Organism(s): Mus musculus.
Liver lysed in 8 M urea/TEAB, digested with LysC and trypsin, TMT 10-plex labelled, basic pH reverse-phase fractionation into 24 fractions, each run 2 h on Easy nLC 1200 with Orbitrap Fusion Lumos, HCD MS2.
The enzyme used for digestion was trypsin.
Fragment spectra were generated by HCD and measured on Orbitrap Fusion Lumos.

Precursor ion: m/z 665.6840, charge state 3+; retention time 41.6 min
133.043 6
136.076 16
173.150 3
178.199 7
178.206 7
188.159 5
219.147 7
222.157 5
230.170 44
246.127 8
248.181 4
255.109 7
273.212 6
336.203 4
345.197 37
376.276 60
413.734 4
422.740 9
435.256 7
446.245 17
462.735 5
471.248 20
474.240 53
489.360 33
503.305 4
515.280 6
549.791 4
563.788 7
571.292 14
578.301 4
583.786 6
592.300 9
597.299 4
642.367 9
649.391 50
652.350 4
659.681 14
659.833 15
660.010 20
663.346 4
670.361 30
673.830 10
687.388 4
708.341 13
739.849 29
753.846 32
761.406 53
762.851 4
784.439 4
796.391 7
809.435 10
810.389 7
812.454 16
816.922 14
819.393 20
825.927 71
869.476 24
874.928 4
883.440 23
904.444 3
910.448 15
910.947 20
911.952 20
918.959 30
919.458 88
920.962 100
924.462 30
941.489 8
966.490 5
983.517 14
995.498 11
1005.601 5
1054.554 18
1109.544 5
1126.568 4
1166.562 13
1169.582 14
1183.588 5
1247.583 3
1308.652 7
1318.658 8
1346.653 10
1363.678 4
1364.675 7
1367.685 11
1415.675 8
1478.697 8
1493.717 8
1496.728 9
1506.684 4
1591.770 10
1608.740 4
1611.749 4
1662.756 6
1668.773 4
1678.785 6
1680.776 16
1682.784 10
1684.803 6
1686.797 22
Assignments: 376.276 is y1, 489.360 is y2, 649.391 is y3, 812.454 is y4, 869.476 is y5, 983.517 is y6, 1054.554 is y7, 1169.582 is y8, 663.346 is y9++, 761.406 is y11++, 825.927 is y12++, 345.197 is b1, 474.240 is b2, 571.292 is b3, 670.361 is b4, 413.734 is b5++, 941.489 is b6, 471.248 is b6++, 1126.568 is b8, 563.788 is b8++, 1183.588 is b9, 592.300 is b9++, 1346.653 is b10, 673.830 is b10++, 1506.684 is b11, 753.846 is b11++, 810.389 is b12++, 966.490 is y6-NH3, 1308.652 is y9-NH3, 816.922 is y12-H2O++, 652.350 is b4-H2O, 809.435 is b5-NH3, 924.462 is b6-NH3, 462.735 is b6-NH3++, 995.498 is b7-NH3, 1109.544 is b8-NH3, 1166.562 is b9-NH3, 583.786 is b9-NH3++, 446.245 is a2, 642.367 is a4, 1318.658 is a10, 1478.697 is a11, 659.681 is parent-H2O+++, 660.010 is parent-NH3+++, 133.043 is imm. C(cam), 136.076 is imm. Y, 230.170 is cleaved tag
Best match: (+229.16)-DEPVRDANGYC(+57.02)IK(+229.16) [99%]
Modifications: a TMT 6/10/11-plex tag on the N-terminus, carbamidomethylation on C11 and a TMT 6/10/11-plex tag on K13; Elemental formula: C80[13C]8H141N21[15N]2O27S; Theoretical neutral mass: 1994.0297 Da; Error: +0.2 ppm; Bonds covered: 12 of 12; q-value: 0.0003; From protein: Long-chain fatty acid transport protein 2 (Slc27a2, O35488); Species: Mus musculus; Observed mass: 1994.030 Da; Order taken from the database: none